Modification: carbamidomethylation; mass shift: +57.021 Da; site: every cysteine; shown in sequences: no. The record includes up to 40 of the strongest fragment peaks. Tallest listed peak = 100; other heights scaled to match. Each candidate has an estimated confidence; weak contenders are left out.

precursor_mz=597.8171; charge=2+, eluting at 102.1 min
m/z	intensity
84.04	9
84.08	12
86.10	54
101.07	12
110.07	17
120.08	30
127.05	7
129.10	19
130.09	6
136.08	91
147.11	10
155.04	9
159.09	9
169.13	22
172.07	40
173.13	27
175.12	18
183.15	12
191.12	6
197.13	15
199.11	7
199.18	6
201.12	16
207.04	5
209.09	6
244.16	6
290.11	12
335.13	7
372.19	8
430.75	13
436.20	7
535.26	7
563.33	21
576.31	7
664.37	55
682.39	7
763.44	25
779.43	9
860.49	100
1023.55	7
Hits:
* GNYPVTGLAFR (0.99)
Mods: none
Elemental formula: C55H83N15O15
Theoretical neutral mass: 1193.6193 Da
Precursor mass error: +0.3 ppm
Share of listed intensity explained: 73%
Source protein: Vacuolar protein sorting-associated protein 11 homolog (Vps11, Q91W86)
Taxon: Mus musculus
Residues the ladder does not order: G1-N2, G7-F10
Peaks accounted for:
m/z 86.10: L/I immonium
m/z 120.08: F immonium
m/z 136.08: Y immonium
m/z 155.04: b2-NH3
m/z 169.13: internal PV-CO
m/z 172.07: b2
m/z 173.13: internal VT-CO
m/z 175.12: y1
m/z 197.13: internal PV
m/z 201.12: internal VT
m/z 335.13: b3
m/z 430.75: y8++
m/z 563.33: y5
m/z 664.37: y6
m/z 763.44: y7
m/z 860.49: y8
m/z 1023.55: y9

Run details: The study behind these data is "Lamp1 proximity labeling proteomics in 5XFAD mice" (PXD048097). The sample was obtained from Mus musculus. Digestion was done with trypsin. Peptides were fragmented with HCD and the spectra were recorded on Q Exactive.